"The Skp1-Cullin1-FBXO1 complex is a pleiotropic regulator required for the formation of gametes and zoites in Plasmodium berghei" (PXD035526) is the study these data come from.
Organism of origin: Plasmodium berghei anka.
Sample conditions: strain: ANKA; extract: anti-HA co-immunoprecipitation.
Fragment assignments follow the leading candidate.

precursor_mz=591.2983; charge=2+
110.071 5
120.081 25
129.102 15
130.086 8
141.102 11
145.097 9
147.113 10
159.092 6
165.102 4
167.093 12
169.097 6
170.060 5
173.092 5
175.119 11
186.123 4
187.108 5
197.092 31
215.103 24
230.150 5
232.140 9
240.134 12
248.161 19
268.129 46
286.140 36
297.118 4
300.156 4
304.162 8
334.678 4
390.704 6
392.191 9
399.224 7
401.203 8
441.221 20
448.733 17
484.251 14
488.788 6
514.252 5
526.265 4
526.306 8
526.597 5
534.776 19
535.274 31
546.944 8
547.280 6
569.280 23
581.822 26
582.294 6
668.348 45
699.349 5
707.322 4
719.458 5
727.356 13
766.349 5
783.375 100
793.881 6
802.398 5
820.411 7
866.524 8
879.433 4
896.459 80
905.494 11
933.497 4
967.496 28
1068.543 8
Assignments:
147.113,y1
441.221,y3
668.348,y5
334.678,y5^2
783.375,y6
392.191,y6^2
1068.543,y8
534.776,y8^2
399.224,b3
514.252,b4
129.102,y1-H2O
130.086,y1-NH3
230.150,y2-H3PO4
766.349,y6-NH3
526.265,y8-NH3^2
582.294,p-H2O^2
Proposed peptide: LREN[+0.9840]INLT[+79.9663]K
P(correct): 65%
Could also be: LRENIN[+0.9840]LT[+79.9663]K, 25%